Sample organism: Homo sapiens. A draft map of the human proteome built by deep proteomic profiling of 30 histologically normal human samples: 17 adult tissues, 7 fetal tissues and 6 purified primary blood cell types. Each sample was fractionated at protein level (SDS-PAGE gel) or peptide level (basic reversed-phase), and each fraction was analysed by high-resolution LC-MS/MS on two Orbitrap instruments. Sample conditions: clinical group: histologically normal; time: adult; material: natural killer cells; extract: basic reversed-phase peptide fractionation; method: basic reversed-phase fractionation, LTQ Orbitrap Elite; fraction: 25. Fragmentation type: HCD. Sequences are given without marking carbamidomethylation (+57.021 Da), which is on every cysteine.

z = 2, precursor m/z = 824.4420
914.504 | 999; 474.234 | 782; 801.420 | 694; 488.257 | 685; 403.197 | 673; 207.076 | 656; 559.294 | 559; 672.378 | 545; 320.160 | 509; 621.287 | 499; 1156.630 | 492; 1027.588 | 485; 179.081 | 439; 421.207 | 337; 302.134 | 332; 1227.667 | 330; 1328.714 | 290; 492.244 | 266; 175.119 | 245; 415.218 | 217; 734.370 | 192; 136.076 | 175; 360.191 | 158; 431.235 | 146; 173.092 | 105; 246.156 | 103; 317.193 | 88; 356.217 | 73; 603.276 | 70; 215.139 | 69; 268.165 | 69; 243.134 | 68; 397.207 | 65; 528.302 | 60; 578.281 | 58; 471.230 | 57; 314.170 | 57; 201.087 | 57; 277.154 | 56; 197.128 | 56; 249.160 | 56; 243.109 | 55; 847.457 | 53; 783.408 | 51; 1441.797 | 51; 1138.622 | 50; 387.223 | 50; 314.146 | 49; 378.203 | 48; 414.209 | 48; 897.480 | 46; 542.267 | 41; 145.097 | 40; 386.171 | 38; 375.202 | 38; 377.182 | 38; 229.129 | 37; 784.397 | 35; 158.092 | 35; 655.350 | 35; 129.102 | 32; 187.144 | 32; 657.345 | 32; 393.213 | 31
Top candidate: [Carbamyl]-YLTAEILELAGNAAR, secure
Mods: carbamylation on the N-terminus | Formula: C72H118N20O24 | Theoretical neutral mass: 1646.8628 Da | Explained intensity: 94% | Backbone bonds with an ion: 14 of 14 | Measured neutral mass: 1646.869 Da
Assignments:
- 175.119: y1 +R
- 246.156: y2 +A
- 317.193: y3 +A
- 431.235: y4 +N
- 488.257: y5 +G
- 559.294: y6 +A
- 672.378: y7 +L
- 801.420: y8 +E
- 914.504: y9 +L
- 1027.588: y10 +I
- 1156.630: y11 +E
- 1227.667: y12 +A
- 1328.714: y13 +T
- 1441.797: y14 +L
- 207.076: b1 +[Carbamyl]-Y
- 320.160: b2 +L
- 421.207: b3 +T
- 492.244: b4 +A
- 621.287: b5 +E
- 734.370: b6 +I
- 847.457: b7 +L
- 158.092: y1-NH3
- 229.129: y2-NH3
- 414.209: y4-NH3
- 471.230: y5-NH3
- 542.267: y6-NH3
- 655.350: y7-NH3
- 783.408: y8-H2O
- 784.397: y8-NH3
- 897.480: y9-NH3
- 1138.622: y11-H2O
- 403.197: b3-H2O
- 474.234: b4-H2O
- 603.276: b5-H2O
- 179.081: a1
- 393.213: a3
- 145.097: internal TA-CO
- 173.092: internal TA
- 187.144: internal LT-CO
- 197.128: internal LT-H2O
- 201.087: internal AE
- 215.139: internal LT
- 243.109: internal AGN
- 243.134: internal EI
- 302.134: internal TAE
- 314.146: internal AGNA
- 314.170: internal AEI
- 356.217: internal EIL
- 415.218: internal LTAE
- 136.076: imm Y